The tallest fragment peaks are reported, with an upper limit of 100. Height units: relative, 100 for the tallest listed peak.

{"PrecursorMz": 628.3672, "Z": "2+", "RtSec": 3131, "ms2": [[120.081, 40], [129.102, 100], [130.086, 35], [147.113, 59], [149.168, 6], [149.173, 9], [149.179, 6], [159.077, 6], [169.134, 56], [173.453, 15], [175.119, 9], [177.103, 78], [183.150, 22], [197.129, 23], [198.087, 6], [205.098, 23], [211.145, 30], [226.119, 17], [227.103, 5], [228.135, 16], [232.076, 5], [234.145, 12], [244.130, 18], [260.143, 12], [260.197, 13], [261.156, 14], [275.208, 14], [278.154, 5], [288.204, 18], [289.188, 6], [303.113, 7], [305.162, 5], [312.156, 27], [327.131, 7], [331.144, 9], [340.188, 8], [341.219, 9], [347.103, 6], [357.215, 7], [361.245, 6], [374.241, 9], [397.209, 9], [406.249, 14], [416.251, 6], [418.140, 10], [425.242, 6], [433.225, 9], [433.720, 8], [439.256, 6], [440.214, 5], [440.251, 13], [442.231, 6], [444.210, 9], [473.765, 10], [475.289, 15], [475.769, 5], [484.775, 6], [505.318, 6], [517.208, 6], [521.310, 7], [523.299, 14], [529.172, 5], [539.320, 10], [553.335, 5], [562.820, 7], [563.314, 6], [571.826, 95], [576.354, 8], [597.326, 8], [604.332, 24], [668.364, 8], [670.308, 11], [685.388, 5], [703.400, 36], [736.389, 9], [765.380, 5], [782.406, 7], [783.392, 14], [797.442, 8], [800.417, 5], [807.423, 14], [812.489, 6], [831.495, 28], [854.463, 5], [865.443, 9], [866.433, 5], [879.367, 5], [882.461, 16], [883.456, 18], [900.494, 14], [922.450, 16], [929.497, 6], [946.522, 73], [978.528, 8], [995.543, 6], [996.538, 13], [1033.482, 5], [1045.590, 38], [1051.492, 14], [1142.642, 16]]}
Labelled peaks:
* 129.102 = y1-H2O
* 571.826 = y10++
* 946.522 = y8
* 147.113 = y1
* 1045.590 = y9
* 703.400 = y6
* 130.086 = y1-NH3
* 211.145 = b2
* 831.495 = y7
* 312.156 = int PVD
* 604.332 = y5
* 183.150 = a2
* 1142.642 = y10
* 475.289 = y4
* 523.299 = y9++
* 996.538 = b9
* 440.251 = int PVDK
* 260.197 = y2
* 539.320 = int PVDKV
* 473.765 = y8++
* 978.528 = b9-H2O
* 668.364 = int PVDKVE
* 357.215 = int KVE
* 562.820 = y10-H2O++
* 361.245 = y3
* 416.251 = y7++
* 563.314 = y10-NH3++
* 425.242 = b4
* 929.497 = y8-NH3
* 685.388 = y6-H2O
* 553.335 = b5
Ranking:
* IPVDKVENTIK	0.99
Molecular formula: C56H98N14O18
Calculated mass: 1254.7184 Da
Precursor error: +1.2 ppm
Share of listed intensity explained: 48%
Bonds covered: 10 of 10
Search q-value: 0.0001
Taxon: Fusobacterium nucleatum
Order not fixed by the main ion series: none
Probable co-eluting peptide: KGEEPELVLNK (2+, m/z 628.35): y2 261.156, y3 374.241, b4 444.210, b6 670.308, b7 783.392, y7 812.489, b8 882.461, b9 995.543

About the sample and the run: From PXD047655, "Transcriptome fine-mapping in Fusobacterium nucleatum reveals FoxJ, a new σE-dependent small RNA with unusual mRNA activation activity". Sample species: Fusobacterium nucleatum subsp. nucleatum ATCC 23726. Sample conditions: strain: ATCC 23726; material: cells; genome: NZ_CP028109.1. Protease for the digest: trypsin. Precursors were fragmented using HCD; instrument: Orbitrap Fusion.